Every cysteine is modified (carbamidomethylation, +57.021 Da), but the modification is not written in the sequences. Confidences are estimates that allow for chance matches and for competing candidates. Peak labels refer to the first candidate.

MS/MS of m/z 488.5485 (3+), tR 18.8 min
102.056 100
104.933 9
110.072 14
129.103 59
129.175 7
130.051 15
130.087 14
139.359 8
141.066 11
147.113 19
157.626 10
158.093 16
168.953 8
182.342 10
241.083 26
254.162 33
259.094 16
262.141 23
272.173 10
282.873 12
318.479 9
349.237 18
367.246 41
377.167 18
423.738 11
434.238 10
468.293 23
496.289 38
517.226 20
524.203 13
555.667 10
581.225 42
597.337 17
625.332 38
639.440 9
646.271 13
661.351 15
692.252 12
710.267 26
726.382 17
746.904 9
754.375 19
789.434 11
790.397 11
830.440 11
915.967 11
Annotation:
102.056 E immonium
129.103 y1-H2O
130.087 y1-NH3
147.113 y1
254.162 b2
262.141 y2
349.237 b3-H2O
367.246 b3
377.167 y3
468.293 a4
496.289 b4
517.226 y5-CH4SO
524.203 y4
581.225 y5
597.337 a5
625.332 b5
646.271 y6-CH4SO
692.252 y6-H2O
710.267 y6
726.382 a6
754.375 b6
Possible peptides:
1. RPIEEEEGM(+15.99)DDK 99%
Modifications: oxidation on M9
Elemental formula: C58H94N16O26S
Precursor error: -0.6 ppm
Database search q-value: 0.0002
Neutral mass: 1462.624 Da
Order taken from the database: R1-P2

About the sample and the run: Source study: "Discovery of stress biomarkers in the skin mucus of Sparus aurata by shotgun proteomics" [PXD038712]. This one is from Sparus aurata. Sample conditions: material: skin mucus; treatment: hypoxia. Cleaved with trypsin. Recorded on Q Exactive.